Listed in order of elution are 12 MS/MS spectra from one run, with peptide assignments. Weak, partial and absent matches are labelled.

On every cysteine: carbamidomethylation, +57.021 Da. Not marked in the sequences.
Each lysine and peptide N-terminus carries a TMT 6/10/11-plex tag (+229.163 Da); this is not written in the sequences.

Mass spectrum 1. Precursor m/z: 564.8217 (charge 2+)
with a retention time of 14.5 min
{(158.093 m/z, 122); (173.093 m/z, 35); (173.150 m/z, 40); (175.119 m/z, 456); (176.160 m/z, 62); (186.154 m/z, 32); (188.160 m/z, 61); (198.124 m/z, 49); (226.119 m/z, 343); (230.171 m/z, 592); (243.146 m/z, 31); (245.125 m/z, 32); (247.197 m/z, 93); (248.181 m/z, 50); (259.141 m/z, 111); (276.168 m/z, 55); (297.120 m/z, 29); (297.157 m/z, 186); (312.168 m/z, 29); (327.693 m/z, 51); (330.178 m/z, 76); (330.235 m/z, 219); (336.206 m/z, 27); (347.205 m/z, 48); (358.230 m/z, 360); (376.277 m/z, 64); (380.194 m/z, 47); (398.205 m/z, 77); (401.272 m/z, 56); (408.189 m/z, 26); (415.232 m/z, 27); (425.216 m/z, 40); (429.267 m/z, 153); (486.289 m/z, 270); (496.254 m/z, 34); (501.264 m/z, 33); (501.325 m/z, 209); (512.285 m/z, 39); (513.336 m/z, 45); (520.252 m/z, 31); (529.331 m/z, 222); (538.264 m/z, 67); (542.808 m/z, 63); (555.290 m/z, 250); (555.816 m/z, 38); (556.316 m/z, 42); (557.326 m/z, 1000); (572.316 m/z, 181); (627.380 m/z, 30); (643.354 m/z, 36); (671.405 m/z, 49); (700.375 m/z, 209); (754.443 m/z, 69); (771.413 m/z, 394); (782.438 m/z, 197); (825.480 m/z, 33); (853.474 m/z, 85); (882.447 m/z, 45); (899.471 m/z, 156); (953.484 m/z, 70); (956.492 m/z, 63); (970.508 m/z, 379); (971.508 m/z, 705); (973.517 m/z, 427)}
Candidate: QAGAPQATR
P(correct): 99%
Lower-ranked matches: none
Calculated mass: 1127.6250 Da | Intensity explained: 65%
What each peak is: y1 +R = 175.119; y2 +T = 276.168; y3 +A = 347.205; y5 +PQ = 572.316; y6 +A = 643.354; y7 +G = 700.375; y8 +A = 771.413; b1 +Q = 358.230; b2 +A = 429.267; b3 +G = 486.289; b4 +A = 557.326; b6 +PQ = 782.438; b7 +A = 853.474; y1-NH3 = 158.093; y2-NH3 = 259.141; y3-NH3 = 330.178; y5-NH3 = 555.290; a1 = 330.235; a2 = 401.272; a4 = 529.331; a6 = 754.443; a7 = 825.480; p-H2O++ = 555.816; internal-AT = 173.093; internal-PQ-CO = 198.124; internal-PQ = 226.119; internal-APQ = 297.157; internal-PQAT = 398.205; whole tag = 230.171; p-H2O++ 13C = 556.316

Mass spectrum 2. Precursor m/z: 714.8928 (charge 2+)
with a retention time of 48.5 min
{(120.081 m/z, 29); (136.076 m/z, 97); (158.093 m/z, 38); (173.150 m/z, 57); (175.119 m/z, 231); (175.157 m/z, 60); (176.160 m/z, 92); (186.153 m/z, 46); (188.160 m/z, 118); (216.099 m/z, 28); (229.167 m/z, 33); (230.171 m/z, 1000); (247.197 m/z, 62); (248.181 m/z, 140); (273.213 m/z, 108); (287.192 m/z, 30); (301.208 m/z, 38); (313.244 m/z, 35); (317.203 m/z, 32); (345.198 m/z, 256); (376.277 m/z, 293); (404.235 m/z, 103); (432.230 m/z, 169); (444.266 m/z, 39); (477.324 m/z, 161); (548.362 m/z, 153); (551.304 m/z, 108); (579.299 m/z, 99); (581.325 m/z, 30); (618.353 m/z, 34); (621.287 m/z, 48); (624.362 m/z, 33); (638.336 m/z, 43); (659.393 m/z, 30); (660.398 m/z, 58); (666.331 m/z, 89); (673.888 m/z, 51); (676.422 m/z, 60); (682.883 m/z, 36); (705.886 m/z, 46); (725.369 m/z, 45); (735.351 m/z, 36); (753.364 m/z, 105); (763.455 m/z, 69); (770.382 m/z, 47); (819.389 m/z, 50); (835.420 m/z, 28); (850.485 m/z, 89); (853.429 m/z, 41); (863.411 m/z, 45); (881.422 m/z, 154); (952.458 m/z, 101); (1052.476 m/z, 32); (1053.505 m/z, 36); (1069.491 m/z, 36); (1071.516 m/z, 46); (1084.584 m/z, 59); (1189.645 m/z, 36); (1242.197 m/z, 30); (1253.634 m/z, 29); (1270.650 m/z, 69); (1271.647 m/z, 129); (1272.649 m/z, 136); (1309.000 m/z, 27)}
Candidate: DSFSSQATK
P(correct): 99%
Lower-ranked matches: none
Calculated mass: 1427.7662 Da | Intensity explained: 61%
What each peak is: y1 +K = 376.277; y2 +T = 477.324; y3 +A = 548.362; y4 +Q = 676.422; y5 +S = 763.455; y6 +S = 850.485; y8 +SF = 1084.584; b1 +D = 345.198; b2 +S = 432.230; b3 +F = 579.299; b4 +S = 666.331; b5 +S = 753.364; b6 +Q = 881.422; b7 +A = 952.458; b8 +T = 1053.505; y4-NH3 = 659.393; b5-H2O = 735.351; b6-H2O = 863.411; a1 = 317.203; a2 = 404.235; a3 = 551.304; a4 = 638.336; a5 = 725.369; a6 = 853.429; p-H2O++ = 705.886; internal-SQ = 216.099; immonium F = 120.081; whole tag = 230.171

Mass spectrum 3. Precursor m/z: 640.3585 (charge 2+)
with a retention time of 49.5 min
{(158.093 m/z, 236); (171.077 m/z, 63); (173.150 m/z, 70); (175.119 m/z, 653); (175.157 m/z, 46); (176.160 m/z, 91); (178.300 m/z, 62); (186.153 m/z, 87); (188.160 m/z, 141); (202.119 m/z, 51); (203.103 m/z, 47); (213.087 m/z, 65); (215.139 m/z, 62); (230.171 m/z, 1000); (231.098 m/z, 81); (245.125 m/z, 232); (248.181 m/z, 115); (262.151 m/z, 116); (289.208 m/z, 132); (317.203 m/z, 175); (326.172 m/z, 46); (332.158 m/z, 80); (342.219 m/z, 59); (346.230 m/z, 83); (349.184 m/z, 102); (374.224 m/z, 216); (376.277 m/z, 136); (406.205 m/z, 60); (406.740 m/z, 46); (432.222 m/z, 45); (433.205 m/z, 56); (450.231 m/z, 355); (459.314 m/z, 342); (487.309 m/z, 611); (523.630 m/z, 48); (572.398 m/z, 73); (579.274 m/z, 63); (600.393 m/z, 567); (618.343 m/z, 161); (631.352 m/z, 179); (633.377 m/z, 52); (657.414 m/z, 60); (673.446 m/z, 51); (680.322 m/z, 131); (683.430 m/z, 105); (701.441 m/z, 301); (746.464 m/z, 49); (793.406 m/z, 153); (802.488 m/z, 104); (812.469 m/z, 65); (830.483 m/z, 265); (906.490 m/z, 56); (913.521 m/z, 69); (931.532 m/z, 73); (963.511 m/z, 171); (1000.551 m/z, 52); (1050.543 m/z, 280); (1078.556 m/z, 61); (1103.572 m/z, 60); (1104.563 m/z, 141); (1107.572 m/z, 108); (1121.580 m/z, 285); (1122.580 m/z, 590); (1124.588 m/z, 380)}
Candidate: SGLLTETSSR
P(correct): 99%
Lower-ranked matches: none
Calculated mass: 1278.6982 Da | Intensity explained: 68%
What each peak is: y1 +R = 175.119; y2 +S = 262.151; y3 +S = 349.184; y4 +T = 450.231; y5 +E = 579.274; y6 +T = 680.322; y7 +L = 793.406; y8 +L = 906.490; y9 +G = 963.511; b1 +S = 317.203; b2 +G = 374.224; b3 +L = 487.309; b4 +L = 600.393; b5 +T = 701.441; b6 +E = 830.483; b7 +T = 931.532; y1-NH3 = 158.093; y2-NH3 = 245.125; y3-NH3 = 332.158; y4-H2O = 432.222; y4-NH3 = 433.205; b5-H2O = 683.430; b6-H2O = 812.469; b7-H2O = 913.521; b8-H2O = 1000.551; a1 = 289.208; a2 = 346.230; a3 = 459.314; a4 = 572.398; a5 = 673.446; a6 = 802.488; p-H2O++ = 631.352; internal-TE-CO = 203.103; internal-TE-H2O = 213.087; internal-LT = 215.139; internal-TE = 231.098; whole tag = 230.171

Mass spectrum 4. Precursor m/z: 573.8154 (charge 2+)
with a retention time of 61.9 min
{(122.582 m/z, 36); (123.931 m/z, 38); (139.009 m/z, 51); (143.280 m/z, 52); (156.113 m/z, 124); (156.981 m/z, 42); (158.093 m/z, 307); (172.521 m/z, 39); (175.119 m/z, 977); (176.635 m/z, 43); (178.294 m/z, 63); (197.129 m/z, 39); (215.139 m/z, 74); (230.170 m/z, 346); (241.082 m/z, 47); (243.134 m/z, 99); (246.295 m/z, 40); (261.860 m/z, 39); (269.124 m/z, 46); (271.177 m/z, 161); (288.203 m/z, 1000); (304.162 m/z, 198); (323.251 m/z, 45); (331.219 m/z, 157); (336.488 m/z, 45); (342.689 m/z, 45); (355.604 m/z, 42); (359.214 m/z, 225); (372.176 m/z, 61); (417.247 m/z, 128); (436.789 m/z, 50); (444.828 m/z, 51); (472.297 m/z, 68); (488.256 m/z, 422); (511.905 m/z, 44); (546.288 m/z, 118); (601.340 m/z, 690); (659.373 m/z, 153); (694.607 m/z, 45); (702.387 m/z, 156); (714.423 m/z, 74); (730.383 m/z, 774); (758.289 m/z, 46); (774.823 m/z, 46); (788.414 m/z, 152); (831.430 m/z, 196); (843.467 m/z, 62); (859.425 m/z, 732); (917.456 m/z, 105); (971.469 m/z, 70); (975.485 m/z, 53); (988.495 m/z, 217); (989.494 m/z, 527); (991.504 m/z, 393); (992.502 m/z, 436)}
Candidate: EELEEIR
P(correct): 45%
Lower-ranked matches: EELEELR [45%]; EEIEELR [10%]
The I/L forms fit the peaks equally well.
What each peak is for the leading candidate: y1 +R = 175.119; y2 +I = 288.203; y3 +E = 417.247; y4 +E = 546.288; y5 +L = 659.373; y6 +E = 788.414; b1 +E = 359.214; b2 +E = 488.256; b3 +L = 601.340; b4 +E = 730.383; b5 +E = 859.425; y1-NH3 = 158.093; y2-NH3 = 271.177; a1 = 331.219; a4 = 702.387; a5 = 831.430; internal-EL-CO = 215.139; internal-EL = 243.134; internal-ELE = 372.176; whole tag = 230.170

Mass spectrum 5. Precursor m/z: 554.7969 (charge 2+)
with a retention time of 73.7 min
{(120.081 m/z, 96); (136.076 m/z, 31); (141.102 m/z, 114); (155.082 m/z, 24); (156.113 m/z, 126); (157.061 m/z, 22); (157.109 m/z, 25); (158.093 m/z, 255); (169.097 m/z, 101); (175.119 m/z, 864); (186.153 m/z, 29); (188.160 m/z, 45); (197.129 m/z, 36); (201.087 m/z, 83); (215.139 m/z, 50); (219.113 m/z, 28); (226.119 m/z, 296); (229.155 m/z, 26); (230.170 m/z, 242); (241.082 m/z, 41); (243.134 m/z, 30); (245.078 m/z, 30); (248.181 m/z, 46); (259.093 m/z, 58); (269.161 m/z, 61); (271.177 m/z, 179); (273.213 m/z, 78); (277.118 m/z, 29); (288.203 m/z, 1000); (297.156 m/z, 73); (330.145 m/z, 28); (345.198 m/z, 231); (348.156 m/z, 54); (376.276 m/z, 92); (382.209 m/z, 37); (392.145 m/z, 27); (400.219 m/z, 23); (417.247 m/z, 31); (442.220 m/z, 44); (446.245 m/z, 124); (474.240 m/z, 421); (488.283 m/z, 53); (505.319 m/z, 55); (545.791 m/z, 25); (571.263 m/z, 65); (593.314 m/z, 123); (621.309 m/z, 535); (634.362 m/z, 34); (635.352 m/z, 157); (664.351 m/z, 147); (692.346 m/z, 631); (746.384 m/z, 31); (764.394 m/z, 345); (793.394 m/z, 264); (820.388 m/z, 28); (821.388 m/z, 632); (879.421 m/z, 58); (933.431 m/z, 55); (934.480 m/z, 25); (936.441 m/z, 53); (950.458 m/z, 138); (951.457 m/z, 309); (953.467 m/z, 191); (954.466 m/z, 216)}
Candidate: DEFAELR
P(correct): 99%
Lower-ranked matches: none
Calculated mass: 1107.5763 Da | Intensity explained: 72%
What each peak is: y1 +R = 175.119; y2 +L = 288.203; y3 +E = 417.247; y4 +A = 488.283; y5 +F = 635.352; y6 +E = 764.394; b1 +D = 345.198; b2 +E = 474.240; b3 +F = 621.309; b4 +A = 692.346; b5 +E = 821.388; b6 +L = 934.480; y1-H2O = 157.109; y1-NH3 = 158.093; y2-NH3 = 271.177; y3-NH3 = 400.219; y6-H2O = 746.384; a2 = 446.245; a3 = 593.314; a4 = 664.351; a5 = 793.394; p-H2O++ = 545.791; internal-AE = 201.087; internal-EL-CO = 215.139; internal-FA = 219.113; internal-EL = 243.134; internal-EF = 277.118; internal-EFA-H2O = 330.145; internal-EFA = 348.156; immonium F = 120.081; whole tag = 230.170

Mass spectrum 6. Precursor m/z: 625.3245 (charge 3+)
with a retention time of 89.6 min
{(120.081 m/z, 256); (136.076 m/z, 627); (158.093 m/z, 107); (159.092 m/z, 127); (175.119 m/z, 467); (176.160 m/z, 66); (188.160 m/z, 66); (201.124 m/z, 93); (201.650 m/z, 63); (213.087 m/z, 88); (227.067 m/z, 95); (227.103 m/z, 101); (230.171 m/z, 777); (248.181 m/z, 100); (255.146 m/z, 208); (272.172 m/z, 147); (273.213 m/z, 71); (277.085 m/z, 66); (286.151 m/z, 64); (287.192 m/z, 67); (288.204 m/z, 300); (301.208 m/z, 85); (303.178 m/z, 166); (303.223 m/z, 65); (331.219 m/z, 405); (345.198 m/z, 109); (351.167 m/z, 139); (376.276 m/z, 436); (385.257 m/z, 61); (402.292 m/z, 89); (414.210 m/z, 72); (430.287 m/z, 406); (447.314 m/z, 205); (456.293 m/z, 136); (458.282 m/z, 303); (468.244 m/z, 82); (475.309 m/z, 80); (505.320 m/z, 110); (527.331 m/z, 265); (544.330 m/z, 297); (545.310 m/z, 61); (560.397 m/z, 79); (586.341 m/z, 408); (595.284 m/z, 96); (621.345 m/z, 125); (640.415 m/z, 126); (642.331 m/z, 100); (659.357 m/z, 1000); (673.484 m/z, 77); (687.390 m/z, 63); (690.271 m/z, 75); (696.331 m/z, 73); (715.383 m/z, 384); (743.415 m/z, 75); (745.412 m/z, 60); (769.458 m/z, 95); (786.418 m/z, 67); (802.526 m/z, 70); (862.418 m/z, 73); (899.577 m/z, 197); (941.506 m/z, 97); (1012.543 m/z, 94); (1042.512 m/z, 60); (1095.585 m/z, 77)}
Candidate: DLQEM[Oxidation]AGDEIAALPR
P(correct): 99%
Lower-ranked matches: none
Calculated mass: 1872.9454 Da | Intensity explained: 40%
What each peak is: y1 +R = 175.119; y2 +P = 272.172; y3 +L = 385.257; y4 +A = 456.293; y5 +A = 527.331; y6 +I = 640.415; y7 +E = 769.458; y9 +GD = 941.506; y10 +A = 1012.543; b1 +D = 345.198; b2 +L = 458.282; b3 +Q = 586.341; b4 +E = 715.383; b5 +M[Oxidation] = 862.418; y1-NH3 = 158.093; y2-NH3 = 255.146; y11-CH4SO = 1095.585; a2 = 430.287; a4 = 687.390; whole tag = 230.171

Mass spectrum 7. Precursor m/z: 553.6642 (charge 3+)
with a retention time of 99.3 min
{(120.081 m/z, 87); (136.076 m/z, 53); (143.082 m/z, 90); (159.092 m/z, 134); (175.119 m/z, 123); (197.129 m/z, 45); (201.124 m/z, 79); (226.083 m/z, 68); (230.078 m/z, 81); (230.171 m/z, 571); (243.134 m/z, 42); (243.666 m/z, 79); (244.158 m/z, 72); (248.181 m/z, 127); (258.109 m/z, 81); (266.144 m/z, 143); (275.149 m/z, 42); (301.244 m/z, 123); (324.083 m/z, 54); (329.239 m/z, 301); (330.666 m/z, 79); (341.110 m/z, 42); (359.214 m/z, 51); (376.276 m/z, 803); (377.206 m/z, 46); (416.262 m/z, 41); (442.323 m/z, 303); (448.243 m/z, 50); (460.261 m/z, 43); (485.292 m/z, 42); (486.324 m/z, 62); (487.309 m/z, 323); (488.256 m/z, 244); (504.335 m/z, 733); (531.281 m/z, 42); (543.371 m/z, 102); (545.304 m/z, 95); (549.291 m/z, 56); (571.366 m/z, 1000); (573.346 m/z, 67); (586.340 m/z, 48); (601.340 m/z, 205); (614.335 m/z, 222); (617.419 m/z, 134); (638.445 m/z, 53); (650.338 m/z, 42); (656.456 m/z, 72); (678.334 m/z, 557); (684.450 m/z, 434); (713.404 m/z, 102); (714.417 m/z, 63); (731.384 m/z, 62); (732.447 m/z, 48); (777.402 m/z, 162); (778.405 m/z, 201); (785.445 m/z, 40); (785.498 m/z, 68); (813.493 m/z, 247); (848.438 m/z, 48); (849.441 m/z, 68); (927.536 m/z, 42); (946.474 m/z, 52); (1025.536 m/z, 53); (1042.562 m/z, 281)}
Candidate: VLELENDLQK
P(correct): 99%
Lower-ranked matches: none
Calculated mass: 1657.9656 Da | Intensity explained: 59%
What each peak is: y1 +K = 376.276; y2 +Q = 504.335; y3 +L = 617.419; y4 +D = 732.447; b1 +V = 329.239; b2 +L = 442.323; b3 +E = 571.366; b4 +L = 684.450; b5 +E = 813.493; b6 +N = 927.536; b7 +D = 1042.562; y2-H2O = 486.324; y2-NH3 = 487.309; y2-NH3++ = 244.158; b7-NH3 = 1025.536; a1 = 301.244; a3 = 543.371; a4 = 656.456; a5 = 785.498; internal-ND = 230.078; internal-LE = 243.134; whole tag = 230.171

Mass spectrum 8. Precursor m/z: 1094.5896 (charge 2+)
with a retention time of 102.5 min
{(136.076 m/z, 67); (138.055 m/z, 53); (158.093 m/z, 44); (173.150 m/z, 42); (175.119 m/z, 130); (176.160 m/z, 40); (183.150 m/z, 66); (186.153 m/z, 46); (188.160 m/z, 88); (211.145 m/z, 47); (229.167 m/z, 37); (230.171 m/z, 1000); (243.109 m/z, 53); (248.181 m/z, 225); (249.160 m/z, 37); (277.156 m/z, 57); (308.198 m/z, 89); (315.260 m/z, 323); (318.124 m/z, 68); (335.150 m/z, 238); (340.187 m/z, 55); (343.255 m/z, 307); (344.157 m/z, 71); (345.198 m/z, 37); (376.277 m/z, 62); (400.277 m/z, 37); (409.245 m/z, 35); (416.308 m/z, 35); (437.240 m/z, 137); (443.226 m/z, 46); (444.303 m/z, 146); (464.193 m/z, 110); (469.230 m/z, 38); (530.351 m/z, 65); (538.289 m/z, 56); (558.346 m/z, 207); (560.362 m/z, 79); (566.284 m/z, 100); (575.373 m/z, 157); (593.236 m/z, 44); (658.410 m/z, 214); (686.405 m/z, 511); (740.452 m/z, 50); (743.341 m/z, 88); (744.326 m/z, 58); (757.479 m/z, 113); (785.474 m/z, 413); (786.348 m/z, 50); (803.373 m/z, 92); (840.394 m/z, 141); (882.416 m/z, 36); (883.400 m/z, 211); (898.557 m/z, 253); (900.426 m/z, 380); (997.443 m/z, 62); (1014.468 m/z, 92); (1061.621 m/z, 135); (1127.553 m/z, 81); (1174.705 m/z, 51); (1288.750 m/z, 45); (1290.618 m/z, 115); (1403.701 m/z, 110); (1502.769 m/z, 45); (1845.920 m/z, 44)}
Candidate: ITNQVIYLNPPIEECR
P(correct): 99%
Lower-ranked matches: none
Calculated mass: 2187.1561 Da | Intensity explained: 83%
What each peak is: y1 +R = 175.119; y2 +C = 335.150; y3 +E = 464.193; y4 +E = 593.236; y6 +PI = 803.373; y7 +P = 900.426; y8 +N = 1014.468; y9 +L = 1127.553; y10 +Y = 1290.618; y11 +I = 1403.701; y12 +V = 1502.769; y15 +TNQ = 1845.920; b1 +I = 343.255; b2 +T = 444.303; b3 +N = 558.346; b4 +Q = 686.405; b5 +V = 785.474; b6 +I = 898.557; b7 +Y = 1061.621; b8 +L = 1174.705; b9 +N = 1288.750; y1-NH3 = 158.093; y2-NH3 = 318.124; y6-NH3 = 786.348; y7-H2O = 882.416; y7-NH3 = 883.400; y8-NH3 = 997.443; a1 = 315.260; a2 = 416.308; a3 = 530.351; a4 = 658.410; a5 = 757.479; internal-PI-CO = 183.150; internal-PI = 211.145; internal-NQ = 243.109; internal-IY-CO = 249.160; internal-IY = 277.156; internal-PPI = 308.198; internal-PIE = 340.187; internal-TNQ = 344.157; internal-PPIE = 437.240; internal-TNQV = 443.226; internal-PIEE = 469.230; internal-PPIEE = 566.284; immonium Y = 136.076; whole tag = 230.171

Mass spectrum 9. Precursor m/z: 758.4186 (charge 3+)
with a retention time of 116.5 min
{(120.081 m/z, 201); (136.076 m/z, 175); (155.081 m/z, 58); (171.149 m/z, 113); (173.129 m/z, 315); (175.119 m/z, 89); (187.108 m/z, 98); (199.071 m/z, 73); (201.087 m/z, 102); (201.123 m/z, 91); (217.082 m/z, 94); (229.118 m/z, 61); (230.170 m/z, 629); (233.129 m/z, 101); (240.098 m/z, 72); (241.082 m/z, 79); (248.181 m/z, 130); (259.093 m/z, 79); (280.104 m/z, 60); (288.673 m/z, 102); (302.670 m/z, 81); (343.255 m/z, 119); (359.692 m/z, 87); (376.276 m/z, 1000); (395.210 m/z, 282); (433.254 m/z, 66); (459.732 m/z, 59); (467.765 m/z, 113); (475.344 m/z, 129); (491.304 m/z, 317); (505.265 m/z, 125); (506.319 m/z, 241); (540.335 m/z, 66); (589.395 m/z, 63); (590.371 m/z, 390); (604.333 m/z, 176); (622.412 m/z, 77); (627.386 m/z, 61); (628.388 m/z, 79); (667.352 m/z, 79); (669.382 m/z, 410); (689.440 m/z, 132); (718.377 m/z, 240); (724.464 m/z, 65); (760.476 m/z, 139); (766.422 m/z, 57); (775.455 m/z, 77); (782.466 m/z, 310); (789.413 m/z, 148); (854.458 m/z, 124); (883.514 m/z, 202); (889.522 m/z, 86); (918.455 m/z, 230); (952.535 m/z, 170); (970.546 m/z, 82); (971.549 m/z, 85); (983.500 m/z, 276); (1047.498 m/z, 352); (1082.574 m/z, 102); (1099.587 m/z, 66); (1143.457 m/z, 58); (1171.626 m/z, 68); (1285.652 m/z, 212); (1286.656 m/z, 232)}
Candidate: LYYLTSEADVEAVVDK
P(correct): 99%
Lower-ranked matches: none
Calculated mass: 2272.2244 Da | Intensity explained: 53%
What each peak is: y1 +K = 376.276; y2 +D = 491.304; y3 +V = 590.371; y4 +V = 689.440; y5 +A = 760.476; y6 +E = 889.522; b1 +L = 343.255; b2 +Y = 506.319; b3 +Y = 669.382; b4 +L = 782.466; b5 +T = 883.514; b6 +S = 970.546; b7 +E = 1099.587; b9 +AD = 1285.652; b6-H2O = 952.535; internal-SE-H2O = 199.071; internal-EA = 201.087; internal-VE-CO = 201.123; internal-SE = 217.082; internal-VE = 229.118; immonium Y = 136.076; whole tag = 230.170; b6 13C = 971.549; b9 13C = 1286.656

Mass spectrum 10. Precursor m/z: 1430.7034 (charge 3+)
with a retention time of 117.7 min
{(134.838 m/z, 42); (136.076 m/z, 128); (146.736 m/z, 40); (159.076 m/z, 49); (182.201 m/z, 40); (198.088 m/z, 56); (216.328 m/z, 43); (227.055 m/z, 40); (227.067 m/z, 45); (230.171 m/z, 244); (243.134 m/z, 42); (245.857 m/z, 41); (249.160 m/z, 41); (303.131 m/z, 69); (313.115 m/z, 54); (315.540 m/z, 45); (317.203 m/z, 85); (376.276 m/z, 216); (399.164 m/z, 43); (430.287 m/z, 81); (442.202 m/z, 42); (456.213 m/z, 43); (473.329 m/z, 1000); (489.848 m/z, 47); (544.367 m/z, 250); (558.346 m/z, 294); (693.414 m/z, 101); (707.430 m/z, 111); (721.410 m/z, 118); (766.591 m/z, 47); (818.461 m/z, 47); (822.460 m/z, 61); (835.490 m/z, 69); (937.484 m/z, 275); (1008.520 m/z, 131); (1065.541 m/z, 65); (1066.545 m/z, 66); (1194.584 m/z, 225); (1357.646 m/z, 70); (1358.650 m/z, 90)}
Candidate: SIQYTDAGEYICTASNTIGQDSQSMYLEVQYAPK
P(correct): 90%
Lower-ranked matches: none
Calculated mass: 4289.0550 Da | Intensity explained: 85%
What each peak is: y1 +K = 376.276; y2 +P = 473.329; y3 +A = 544.367; y4 +Y = 707.430; y5 +Q = 835.490; b1 +S = 317.203; b2 +I = 430.287; b3 +Q = 558.346; b4 +Y = 721.410; b5 +T = 822.460; b6 +D = 937.484; b7 +A = 1008.520; b8 +G = 1065.541; b9 +E = 1194.584; b10 +Y = 1357.646; y5-NH3 = 818.461; a4 = 693.414; internal-AS = 159.076; internal-LE = 243.134; internal-SNT = 303.131; immonium Y = 136.076; whole tag = 230.171; b8 13C = 1066.545; b10 13C = 1358.650

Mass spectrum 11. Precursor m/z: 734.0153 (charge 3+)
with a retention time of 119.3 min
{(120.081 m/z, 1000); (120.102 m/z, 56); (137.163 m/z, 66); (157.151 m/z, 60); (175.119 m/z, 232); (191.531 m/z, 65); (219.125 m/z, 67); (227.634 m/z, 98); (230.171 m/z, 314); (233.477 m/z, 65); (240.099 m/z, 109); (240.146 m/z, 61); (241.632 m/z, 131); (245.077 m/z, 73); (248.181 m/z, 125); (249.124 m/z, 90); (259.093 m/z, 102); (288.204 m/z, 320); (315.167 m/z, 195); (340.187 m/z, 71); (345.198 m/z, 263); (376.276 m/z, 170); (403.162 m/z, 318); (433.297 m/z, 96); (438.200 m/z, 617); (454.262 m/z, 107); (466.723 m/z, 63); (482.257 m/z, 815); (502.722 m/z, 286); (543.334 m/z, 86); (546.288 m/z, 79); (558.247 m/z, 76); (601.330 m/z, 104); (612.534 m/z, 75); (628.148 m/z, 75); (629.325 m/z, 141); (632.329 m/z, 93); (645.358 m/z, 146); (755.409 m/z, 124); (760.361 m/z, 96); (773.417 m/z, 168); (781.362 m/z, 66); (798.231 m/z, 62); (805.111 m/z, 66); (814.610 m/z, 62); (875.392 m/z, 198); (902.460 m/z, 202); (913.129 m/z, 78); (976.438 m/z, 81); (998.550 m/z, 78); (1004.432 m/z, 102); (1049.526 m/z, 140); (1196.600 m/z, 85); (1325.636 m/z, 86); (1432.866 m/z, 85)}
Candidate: DHFMDEFFEQVEEIR
P(correct): 99%
Lower-ranked matches: none
Calculated mass: 2199.0146 Da | Intensity explained: 71%
What each peak is: y1 +R = 175.119; y2 +I = 288.204; y4 +EE = 546.288; y5 +V = 645.358; y6 +Q = 773.417; y7 +E = 902.460; y8 +F = 1049.526; y9 +F = 1196.600; y10 +E = 1325.636; b1 +D = 345.198; b2 +H = 482.257; b2++ = 241.632; b3 +F = 629.325; b3++ = 315.167; b4 +M = 760.361; b5 +D = 875.392; b5++ = 438.200; b6 +E = 1004.432; b6++ = 502.722; y6-H2O = 755.409; a2 = 454.262; a3 = 601.330; a6 = 976.438; internal-DE = 245.077; internal-EE = 259.093; immonium F = 120.081; whole tag = 230.171

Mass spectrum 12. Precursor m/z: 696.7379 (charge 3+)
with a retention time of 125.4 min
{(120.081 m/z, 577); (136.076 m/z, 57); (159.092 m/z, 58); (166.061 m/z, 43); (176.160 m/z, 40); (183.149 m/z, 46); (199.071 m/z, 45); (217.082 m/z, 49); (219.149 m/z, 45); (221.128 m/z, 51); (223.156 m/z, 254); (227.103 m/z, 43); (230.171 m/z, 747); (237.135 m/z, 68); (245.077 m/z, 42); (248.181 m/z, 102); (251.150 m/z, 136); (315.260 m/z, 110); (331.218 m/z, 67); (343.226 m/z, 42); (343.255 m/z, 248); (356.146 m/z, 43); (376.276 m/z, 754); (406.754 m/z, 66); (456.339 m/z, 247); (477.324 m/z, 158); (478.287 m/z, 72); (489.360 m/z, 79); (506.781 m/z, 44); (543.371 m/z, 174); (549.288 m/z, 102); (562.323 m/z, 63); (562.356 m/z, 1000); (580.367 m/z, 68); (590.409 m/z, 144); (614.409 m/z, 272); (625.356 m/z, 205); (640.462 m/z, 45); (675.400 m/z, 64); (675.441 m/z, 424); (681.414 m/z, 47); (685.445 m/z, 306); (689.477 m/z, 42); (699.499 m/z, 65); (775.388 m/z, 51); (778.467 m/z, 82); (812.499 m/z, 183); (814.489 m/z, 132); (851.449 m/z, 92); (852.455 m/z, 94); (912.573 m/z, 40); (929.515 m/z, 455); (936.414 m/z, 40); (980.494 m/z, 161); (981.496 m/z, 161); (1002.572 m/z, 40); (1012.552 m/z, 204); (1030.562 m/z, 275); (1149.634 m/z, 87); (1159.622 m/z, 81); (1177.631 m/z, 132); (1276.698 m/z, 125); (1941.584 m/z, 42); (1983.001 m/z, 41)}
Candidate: LLSAAEDTFVHIWK
P(correct): 99%
Lower-ranked matches: none
Calculated mass: 2087.1821 Da | Intensity explained: 74%
What each peak is: y1 +K = 376.276; y2 +W = 562.356; y3 +I = 675.441; y4 +H = 812.499; y4++ = 406.754; b1 +L = 343.255; b2 +L = 456.339; b3 +S = 543.371; b4 +A = 614.409; b5 +A = 685.445; b6 +E = 814.489; b7 +D = 929.515; b8 +T = 1030.562; b9 +F = 1177.631; b10 +V = 1276.698; b8-H2O = 1012.552; b9-H2O = 1159.622; a1 = 315.260; a8 = 1002.572; a9 = 1149.634; internal-DT-H2O = 199.071; internal-DT = 217.082; internal-HI-CO = 223.156; internal-VH = 237.135; internal-ED = 245.077; internal-HI = 251.150; immonium F = 120.081; immonium W = 159.092; whole tag = 230.171
Probably co-isolated: TFFPEEISSMVLTK (3+, m/z 696.39): y2 = 477.324; b2 = 478.287; y3 = 590.409; b3 = 625.356; y4 = 689.477; b5 = 851.449; b6 = 980.494

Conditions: The material is from Mus musculus. Recorded for this sample: material: spinal cord, Triton X-100 insoluble fraction; extract: 0.5% Triton X-100 insoluble fraction. The digest was prepared with trypsin. MS instrument: Orbitrap Fusion Lumos.